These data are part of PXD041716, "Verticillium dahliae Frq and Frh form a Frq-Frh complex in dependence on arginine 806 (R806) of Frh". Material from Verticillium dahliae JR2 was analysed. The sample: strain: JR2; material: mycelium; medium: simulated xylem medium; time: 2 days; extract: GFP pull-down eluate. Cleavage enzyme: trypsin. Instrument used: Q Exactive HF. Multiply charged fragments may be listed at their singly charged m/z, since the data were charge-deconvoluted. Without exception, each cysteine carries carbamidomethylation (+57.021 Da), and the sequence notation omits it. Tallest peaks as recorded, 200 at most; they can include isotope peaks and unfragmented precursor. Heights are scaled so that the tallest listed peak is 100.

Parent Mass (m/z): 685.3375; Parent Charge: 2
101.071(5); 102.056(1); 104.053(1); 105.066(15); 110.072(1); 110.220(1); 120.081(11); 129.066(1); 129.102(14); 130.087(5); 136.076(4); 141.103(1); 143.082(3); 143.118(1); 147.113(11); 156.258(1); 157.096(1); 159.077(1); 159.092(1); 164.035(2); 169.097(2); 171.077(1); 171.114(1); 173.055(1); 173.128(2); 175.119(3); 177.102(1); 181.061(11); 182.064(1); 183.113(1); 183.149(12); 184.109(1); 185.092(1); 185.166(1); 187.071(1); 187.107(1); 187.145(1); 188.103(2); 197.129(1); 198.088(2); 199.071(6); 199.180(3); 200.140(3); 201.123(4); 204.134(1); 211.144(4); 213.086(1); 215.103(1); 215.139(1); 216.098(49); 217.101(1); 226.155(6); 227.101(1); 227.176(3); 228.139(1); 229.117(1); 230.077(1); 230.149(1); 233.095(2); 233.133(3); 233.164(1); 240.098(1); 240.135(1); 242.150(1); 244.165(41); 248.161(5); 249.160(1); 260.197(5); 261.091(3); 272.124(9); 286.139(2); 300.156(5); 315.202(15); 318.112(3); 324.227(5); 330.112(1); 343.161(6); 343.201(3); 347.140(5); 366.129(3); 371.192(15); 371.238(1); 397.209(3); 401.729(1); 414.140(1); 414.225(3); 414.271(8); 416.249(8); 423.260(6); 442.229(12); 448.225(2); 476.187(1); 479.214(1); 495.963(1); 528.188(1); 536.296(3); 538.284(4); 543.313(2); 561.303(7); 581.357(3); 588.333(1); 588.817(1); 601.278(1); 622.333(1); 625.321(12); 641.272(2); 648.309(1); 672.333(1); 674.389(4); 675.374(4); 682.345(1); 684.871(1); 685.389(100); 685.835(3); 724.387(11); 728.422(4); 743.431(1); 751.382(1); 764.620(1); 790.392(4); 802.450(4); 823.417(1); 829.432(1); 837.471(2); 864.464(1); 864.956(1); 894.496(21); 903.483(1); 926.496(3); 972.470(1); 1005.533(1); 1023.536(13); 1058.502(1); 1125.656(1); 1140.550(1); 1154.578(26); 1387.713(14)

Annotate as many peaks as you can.
101.07 Imm-Q; 102.06 Imm-E; 104.05 Imm-M; 129.10 y1-H2O; 130.09 y1-NH3; 136.08 Imm-Y; 147.11 y1; 188.10 a2; 198.09 b2-H2O; 199.07 b2-NH3; 216.10 b2; 217.10 b2 13C; 260.20 y2; 300.16 int(EGL); 318.11 int(MEG); 330.11 b3-NH3; 347.14 b3; 366.13 int(SDY); 423.26 y3; 479.21 int(SDYL); 538.28 y4; 625.32 y5; 724.39 y6; 837.47 y7; 894.50 y8; 1005.53 y9-H2O; 1023.54 y9; 1154.58 y10

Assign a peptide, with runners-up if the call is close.
SQMEGLVSDYLK
Assignment confidence: secure
Close rivals: none

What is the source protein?
S-(hydroxymethyl)glutathione dehydrogenase (BJF96_g2652, A0A2J8FS23), residues 331 to 342.

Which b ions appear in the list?
b2 and b3.